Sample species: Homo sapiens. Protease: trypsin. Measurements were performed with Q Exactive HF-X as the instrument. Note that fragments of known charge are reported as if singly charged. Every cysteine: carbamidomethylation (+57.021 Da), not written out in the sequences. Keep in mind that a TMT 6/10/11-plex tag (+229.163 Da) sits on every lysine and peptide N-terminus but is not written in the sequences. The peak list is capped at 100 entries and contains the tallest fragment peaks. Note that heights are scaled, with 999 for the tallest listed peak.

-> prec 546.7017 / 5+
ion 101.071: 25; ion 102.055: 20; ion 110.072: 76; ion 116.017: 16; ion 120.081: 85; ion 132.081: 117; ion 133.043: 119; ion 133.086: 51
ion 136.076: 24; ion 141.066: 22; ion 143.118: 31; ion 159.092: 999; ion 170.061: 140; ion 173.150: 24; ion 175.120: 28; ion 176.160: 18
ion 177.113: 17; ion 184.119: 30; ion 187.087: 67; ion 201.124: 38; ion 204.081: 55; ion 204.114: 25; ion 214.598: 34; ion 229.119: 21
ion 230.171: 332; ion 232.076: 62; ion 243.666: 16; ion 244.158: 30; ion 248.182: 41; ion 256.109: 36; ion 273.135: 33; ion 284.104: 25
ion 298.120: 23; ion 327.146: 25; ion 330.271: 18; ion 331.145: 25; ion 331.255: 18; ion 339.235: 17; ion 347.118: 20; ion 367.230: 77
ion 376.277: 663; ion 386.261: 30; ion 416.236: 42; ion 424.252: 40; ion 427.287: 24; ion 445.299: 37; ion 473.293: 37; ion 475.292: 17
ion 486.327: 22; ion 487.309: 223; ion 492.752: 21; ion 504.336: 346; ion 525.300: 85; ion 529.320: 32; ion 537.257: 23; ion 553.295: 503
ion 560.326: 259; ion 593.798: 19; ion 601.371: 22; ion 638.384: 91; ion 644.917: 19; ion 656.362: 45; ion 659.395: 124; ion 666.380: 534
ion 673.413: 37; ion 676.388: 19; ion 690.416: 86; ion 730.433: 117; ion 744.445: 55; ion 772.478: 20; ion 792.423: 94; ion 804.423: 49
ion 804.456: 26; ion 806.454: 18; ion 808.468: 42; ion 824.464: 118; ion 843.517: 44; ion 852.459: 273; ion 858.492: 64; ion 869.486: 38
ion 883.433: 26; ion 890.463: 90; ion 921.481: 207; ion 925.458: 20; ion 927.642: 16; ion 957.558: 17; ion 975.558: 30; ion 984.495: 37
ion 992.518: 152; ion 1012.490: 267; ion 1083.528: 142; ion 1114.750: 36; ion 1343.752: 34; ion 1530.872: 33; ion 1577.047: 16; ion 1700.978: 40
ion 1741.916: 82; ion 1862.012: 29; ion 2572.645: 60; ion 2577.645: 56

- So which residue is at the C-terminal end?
  K = lysine.

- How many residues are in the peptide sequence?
  17 residues in total.

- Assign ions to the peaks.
  y1 at 376.277; y2 at 504.336; y3 at 690.416; y4 at 804.456; b1 at 367.230; b1^2+ at 184.119; b2 at 424.252; b3 at 553.295; b4 at 666.380; b5 at 852.459; b6 at 1012.490; b7 at 1083.528; b11 at 1741.916; y2-H2O at 486.327; y2-NH3 at 487.309; y2-NH3^2+ at 244.158; y9-NH3 at 1530.872; y11-NH3 at 1700.978; a1 at 339.235; a3 at 525.300; a4 at 638.384; a5 at 824.464; a6 at 984.495; internal-DI-CO at 201.124; internal-CA-CO at 204.081; internal-DI at 229.119; internal-CA at 232.076; internal-CAV at 331.145; internal-WC at 347.118; internal-SK-H2O at 427.287; internal-SK at 445.299; internal-KD at 473.293; internal-SKD at 560.326; internal-VSKD at 659.395; internal-SKDI at 673.413; immonium Q at 101.071; immonium E at 102.055; immonium H at 110.072; immonium C(cam) at 133.043; immonium W at 159.092; cleaved tag at 230.171

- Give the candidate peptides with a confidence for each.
  HGELWCAVSKDIANWQK
Assignment confidence: confident, 99%
Other possibilities: -

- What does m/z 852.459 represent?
  The ion b5 gives the peak at m/z 852.459; it corresponds to the first 5 residues (HGELW), charge 1+.

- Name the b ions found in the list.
  b1, b2, b3, b4, b5, b6, b7 and b11.

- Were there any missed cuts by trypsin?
  Total missed: 1 (after K10).

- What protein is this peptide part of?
  Pre-mRNA-processing factor 6 (PRPF6, O94906), residues 908 to 924.